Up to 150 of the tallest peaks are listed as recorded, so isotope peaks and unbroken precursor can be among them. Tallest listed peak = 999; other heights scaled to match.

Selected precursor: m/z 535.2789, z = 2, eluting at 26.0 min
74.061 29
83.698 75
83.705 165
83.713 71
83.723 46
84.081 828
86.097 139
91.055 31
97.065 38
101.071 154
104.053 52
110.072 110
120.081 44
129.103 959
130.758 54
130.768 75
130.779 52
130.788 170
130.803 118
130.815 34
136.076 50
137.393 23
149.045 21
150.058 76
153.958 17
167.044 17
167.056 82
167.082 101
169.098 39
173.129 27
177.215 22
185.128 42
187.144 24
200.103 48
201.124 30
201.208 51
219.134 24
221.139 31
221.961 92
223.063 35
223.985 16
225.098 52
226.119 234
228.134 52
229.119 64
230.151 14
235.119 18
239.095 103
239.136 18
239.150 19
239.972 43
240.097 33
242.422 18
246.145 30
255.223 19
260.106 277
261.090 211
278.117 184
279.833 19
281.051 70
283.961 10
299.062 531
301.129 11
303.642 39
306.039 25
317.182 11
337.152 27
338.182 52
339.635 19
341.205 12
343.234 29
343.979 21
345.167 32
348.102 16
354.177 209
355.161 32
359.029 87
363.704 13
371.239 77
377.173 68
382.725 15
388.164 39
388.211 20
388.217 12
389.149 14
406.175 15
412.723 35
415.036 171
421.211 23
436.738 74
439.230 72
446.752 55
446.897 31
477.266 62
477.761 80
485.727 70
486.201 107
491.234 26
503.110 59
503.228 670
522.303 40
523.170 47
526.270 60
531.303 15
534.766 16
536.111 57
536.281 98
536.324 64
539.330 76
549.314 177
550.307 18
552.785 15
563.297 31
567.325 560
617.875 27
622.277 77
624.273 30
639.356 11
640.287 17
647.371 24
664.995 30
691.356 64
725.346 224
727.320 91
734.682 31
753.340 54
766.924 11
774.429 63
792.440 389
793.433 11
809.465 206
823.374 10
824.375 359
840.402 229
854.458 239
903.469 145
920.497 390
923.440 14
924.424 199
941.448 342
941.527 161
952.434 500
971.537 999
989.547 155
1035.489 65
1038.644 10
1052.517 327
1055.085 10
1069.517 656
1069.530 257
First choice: KTLSHPQQM - 0.99
Chemical formula: C45H76N14O14S; Monoisotopic mass: 1068.5386 Da; Mass error: +4.3 ppm; Bonds covered: 8 of 8; Taxon: Homo sapiens; Measured neutral mass: 1068.543 Da; Order not fixed by the main ion series: none
Peak assignments: 150.06 [y1], 278.12 [y2], 406.18 [y3], 503.23 [y4], 640.29 [y5], 727.32 [y6], 840.40 [y7], 941.45 [y8], 230.15 [b2], 343.23 [b3], 567.33 [b5], 792.44 [b7], 920.50 [b8], 260.11 [y2-18], 261.09 [y2-17], 388.16 [y3-18], 389.15 [y3-17], 486.20 [y4-17], 355.16 [y6-18^2+], 823.37 [y7-17], 923.44 [y8-18], 924.42 [y8-17], 549.31 [b5-18], 774.43 [b7-18], 388.21 [b7-17^2+], 903.47 [b8-17], 539.33 [a5], 526.27 [precursor-18^2+], 338.18 [internal LSH], 354.18 [internal PQQ], 439.23 [internal TLSH], 491.23 [internal HPQQ], 74.06 [immonium T], 84.08 [immonium K-17], 86.10 [immonium L/I], 101.07 [immonium Q], 104.05 [immonium M], 110.07 [immonium H]

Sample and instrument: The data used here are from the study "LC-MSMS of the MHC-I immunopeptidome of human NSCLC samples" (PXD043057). The sample originates from Homo sapiens. The sample: material: lung tumor tissue; clinical group: non-small cell lung carcinoma; extract: MHC class I immunoprecipitation (W6/32), eluted peptides. Digestion: none; peptides measured without protease treatment. For these measurements the instrument was orbitrap.